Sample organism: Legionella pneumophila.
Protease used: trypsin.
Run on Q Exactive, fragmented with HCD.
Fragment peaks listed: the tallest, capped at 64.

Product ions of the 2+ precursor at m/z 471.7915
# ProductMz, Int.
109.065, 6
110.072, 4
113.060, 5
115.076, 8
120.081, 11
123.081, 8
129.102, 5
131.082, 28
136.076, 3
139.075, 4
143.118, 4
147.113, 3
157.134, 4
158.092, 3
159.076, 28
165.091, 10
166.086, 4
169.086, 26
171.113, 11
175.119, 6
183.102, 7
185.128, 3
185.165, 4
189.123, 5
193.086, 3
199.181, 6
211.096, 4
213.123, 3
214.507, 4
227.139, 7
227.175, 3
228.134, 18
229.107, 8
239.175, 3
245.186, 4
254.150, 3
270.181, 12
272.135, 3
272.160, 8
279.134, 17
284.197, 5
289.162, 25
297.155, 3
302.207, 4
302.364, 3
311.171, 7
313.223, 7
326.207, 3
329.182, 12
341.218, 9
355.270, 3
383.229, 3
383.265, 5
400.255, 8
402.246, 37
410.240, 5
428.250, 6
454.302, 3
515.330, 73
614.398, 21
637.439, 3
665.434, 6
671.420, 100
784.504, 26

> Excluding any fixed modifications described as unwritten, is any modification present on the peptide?
None.

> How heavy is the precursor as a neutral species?
Neutral mass: 941.568 Da; formula: (m/z − 1.00728) × 2.

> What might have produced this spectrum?
#1 SALGVILGGR | very strong

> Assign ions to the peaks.
175.119 [y1]; 289.162 [y3]; 402.246 [y4]; 515.330 [y5]; 614.398 [y6]; 671.420 [y7]; 784.504 [y8]; 159.076 [b2]; 272.160 [b3]; 329.182 [b4]; 428.250 [b5]; 158.092 [y1-NH3]; 272.135 [y3-NH3]; 254.150 [b3-H2O]; 311.171 [b4-H2O]; 410.240 [b5-H2O]; 131.082 [a2]; 400.255 [a5]; 143.118 [LG-CO internal]; 157.134 [AL-CO internal]; 171.113 [LG internal]; 185.128 [AL internal]; 199.181 [IL-CO internal]; 227.175 [IL internal]; 228.134 [LGG internal]; 270.181 [LGV internal]; 284.197 [ILG internal]; 341.218 [ALGV internal]; 383.265 [LGVI internal]

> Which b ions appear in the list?
b2, b3, b4 and b5.

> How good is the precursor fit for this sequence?
The m/z calculates to 471.7902, so the error is +2.8 ppm.

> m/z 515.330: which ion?
m/z 515.330 = y5; the last 5 residues (ILGGR), charge 1+.

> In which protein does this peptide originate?
Phosphatidylglycerol--prolipoprotein diacylglyceryl transferase (lgt, Q5ZRL2), residues 60 to 69.